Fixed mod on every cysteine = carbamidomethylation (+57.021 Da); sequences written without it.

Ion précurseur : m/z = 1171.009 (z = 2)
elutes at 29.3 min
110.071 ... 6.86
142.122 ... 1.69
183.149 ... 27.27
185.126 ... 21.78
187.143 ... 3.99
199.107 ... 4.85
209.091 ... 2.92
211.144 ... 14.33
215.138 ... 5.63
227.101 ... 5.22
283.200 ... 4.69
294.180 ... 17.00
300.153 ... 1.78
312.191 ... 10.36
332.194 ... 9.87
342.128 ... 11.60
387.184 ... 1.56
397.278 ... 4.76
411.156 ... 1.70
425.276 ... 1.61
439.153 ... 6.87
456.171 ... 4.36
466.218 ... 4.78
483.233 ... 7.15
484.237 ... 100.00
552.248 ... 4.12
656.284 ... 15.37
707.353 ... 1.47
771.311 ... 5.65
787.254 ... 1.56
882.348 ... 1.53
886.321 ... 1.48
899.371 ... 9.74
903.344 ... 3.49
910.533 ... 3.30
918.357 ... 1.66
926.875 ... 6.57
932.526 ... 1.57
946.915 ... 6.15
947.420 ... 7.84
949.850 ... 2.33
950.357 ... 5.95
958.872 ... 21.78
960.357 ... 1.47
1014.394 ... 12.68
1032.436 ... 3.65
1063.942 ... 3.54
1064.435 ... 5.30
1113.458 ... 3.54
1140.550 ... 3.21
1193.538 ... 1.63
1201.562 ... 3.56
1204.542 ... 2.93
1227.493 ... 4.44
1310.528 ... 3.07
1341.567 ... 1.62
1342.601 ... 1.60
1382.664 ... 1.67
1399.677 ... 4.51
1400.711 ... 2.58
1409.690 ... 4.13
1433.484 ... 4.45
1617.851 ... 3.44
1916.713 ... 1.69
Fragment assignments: 185.13 -> y1, 300.15 -> y2, 387.18 -> y3, 484.24 -> y4, 656.28 -> y6, 771.31 -> y7, 899.37 -> y8, 1014.39 -> y9, 1113.46 -> y10, 958.87 -> y17²⁺, 1063.94 -> y19²⁺, 215.14 -> b2, 312.19 -> b3, 425.28 -> b4, 882.35 -> y8-NH3, 926.88 -> y17-CH4SO²⁺, 950.36 -> y17-NH3²⁺, 294.18 -> b3-H2O, 187.14 -> a2, 397.28 -> a4, 183.15 -> internal PL-CO, 199.11 -> internal TP, 209.09 -> internal PE-H2O, 211.14 -> internal PL, 227.10 -> internal PE, 342.13 -> internal PED, 456.17 -> internal PEDN, 1064.44 -> y19²⁺ iso1
Hits: {"LTPLPEDNSM(+15.99)NVDQDGDPSDR(+10.01)": "98%"}
Modified residues: oxidation on M10 and a heavy SILAC label on R21
Calculated monoisotopic mass: 2340.0051 Da
Intensity explained: 72%
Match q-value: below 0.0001
Source protein: DNA-dependent protein kinase catalytic subunit (PRKDC, P78527)
Position in protein: 3197-3217
Taxon: Homo sapiens
Residues whose order the peaks leave open: L1-T2, P5-N11, G16-D17

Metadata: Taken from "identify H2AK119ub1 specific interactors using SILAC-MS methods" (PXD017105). The sample derives from Homo sapiens. Sample conditions: strain: HEK293T; material: nuclear extract pull-down; extract: mononucleosome pull-down, in-gel digest; bait: H2AK119ub1 mononucleosome and unmodified H2A mononucleosome mixed. Proteins were proteolysed with trypsin. MS instrument: Q Exactive | fragmentation: HCD.